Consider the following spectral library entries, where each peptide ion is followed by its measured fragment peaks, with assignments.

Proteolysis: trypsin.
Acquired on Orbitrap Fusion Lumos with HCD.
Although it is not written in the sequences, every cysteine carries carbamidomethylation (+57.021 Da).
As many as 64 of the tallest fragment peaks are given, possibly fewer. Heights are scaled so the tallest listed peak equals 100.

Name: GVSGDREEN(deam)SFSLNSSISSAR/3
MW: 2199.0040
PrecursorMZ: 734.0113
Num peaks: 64
120.08 42 imm. F
129.10 49 a2
136.08 6
157.10 10 b2
173.13 13 internal SL-CO
175.12 15 y1
178.17 8
178.18 8
201.12 7 internal SL
202.08 8 internal NS
204.09 4
207.11 6 internal SF-CO
228.13 6 internal LN
235.11 5 internal SF
316.11 5
333.19 9 y3
403.19 5 y4-NH3
420.22 39 y4
428.23 6
533.31 26 y5
615.76 4
620.34 45 y6
689.36 4 y7-H2O
707.37 64 y7
768.38 4
789.30 16
803.40 11 y8-H2O
804.39 22 y8-NH3
821.41 100 y8
830.37 15 b8
832.38 5
855.44 49
858.33 5
876.34 7
917.47 9 y9-NH3
934.50 25 y9
944.41 5
945.39 23 b9
968.53 9
1004.52 12
1005.37 6
1013.45 9 b20^2+
1014.43 16
1015.42 5
1021.53 31 y10
1021.98 5
1022.46 15 y19^2+
1031.44 9
1032.43 30 b10
1081.62 7
1092.43 7
1101.43 5
1110.44 4
1151.49 8
1168.60 6 y11
1178.51 5
1179.50 13 b11
1247.53 7
1248.51 22 b12-H2O
1255.63 7 y12
1265.54 6
1266.53 18 b12
1351.62 6 a13
1379.61 8 b13
Conf.: near certain, 98%

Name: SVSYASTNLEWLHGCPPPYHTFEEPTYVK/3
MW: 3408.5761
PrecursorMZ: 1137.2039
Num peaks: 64
126.06 12
126.35 30
126.36 8
126.39 59
126.40 17
126.43 49
126.43 13
126.46 39
126.47 10
126.50 18
138.06 23
159.11 8 a2
168.07 13
178.17 11
186.08 17
187.11 8 b2
204.09 100
274.09 13
284.37 7
284.46 7
292.10 6
366.14 44
419.19 8 b4-H2O
490.23 6 b5-H2O
508.24 7 b5
528.19 8
607.34 7 y5
657.24 9
852.92 42 y14^2+
961.44 14 y16^2+
1029.97 14 y17^2+
1046.17 6
1046.49 13
1046.84 7
1047.15 6
1075.17 26 y27^3+
1086.51 6 y18^2+
1087.02 9
1101.79 6
1113.54 6 y9
1116.51 8
1125.19 7
1131.20 24 prec-H2O^3+
1139.01 10
1149.02 6 b20^2+
1179.55 13 y19^2+
1244.07 10 y20^2+
1278.10 9
1278.61 18
1300.63 7 y21^2+
1357.65 9 y22^2+
1358.14 9
1359.17 8
1402.14 8 b24^2+
1402.62 10
1408.16 8 y23^2+
1451.69 25 y24^2+
1487.19 10 y25^2+
1487.71 20 y25^2+ isotope
1612.26 9 y27^2+
1612.75 15
1632.77 7
1633.23 8
1705.76 21 b15
Conf.: near certain, 99%